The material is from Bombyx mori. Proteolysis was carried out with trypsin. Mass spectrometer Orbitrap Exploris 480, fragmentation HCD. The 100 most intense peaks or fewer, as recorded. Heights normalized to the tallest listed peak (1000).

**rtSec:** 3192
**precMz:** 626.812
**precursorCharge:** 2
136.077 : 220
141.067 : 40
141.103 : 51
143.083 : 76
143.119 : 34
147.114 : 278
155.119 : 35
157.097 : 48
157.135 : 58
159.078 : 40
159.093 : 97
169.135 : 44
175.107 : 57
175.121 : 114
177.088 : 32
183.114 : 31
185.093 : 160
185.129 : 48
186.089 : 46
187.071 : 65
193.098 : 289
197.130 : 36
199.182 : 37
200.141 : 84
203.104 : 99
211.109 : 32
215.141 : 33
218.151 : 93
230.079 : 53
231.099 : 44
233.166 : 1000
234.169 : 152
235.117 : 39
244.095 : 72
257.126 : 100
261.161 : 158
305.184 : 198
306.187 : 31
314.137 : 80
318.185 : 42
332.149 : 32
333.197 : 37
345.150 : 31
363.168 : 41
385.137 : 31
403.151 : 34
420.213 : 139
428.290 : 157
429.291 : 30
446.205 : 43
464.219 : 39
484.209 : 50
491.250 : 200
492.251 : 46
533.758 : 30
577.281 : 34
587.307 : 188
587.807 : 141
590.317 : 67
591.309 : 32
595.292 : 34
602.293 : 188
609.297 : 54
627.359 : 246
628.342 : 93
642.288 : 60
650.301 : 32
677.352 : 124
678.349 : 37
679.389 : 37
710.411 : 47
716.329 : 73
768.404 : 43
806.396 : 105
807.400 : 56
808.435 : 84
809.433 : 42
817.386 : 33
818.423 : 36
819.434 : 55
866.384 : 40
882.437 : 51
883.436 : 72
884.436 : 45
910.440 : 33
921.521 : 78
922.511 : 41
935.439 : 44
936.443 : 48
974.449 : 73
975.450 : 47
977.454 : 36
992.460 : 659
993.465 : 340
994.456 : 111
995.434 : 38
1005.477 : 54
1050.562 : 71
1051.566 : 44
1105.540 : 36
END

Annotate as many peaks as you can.
y_1 +K (147.114), y_3 +GT (305.184), y_4 +D (420.213), y_5 +A (491.250), y_6 +V (590.317), y_7 +S (677.352), y_8 +E (806.396), y_9 +E (935.439), y_10 +G (992.460), y_11 +I (1105.540), b_2 +FI (261.161), b_3 +G (318.185), y_10-H2O (974.449), a_2 (233.166), ADG internal (244.095), GEES internal (403.151), a_2 M+1 (234.169), y_3 M+1 (306.187), y_5 M+1 (492.251), y_8 M+1 (807.400), y_9 M+1 (936.443), y_10-H2O M+1 (975.450), y_10 M+1 (993.465)

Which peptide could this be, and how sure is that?
1) FIGEESVADGTK, firm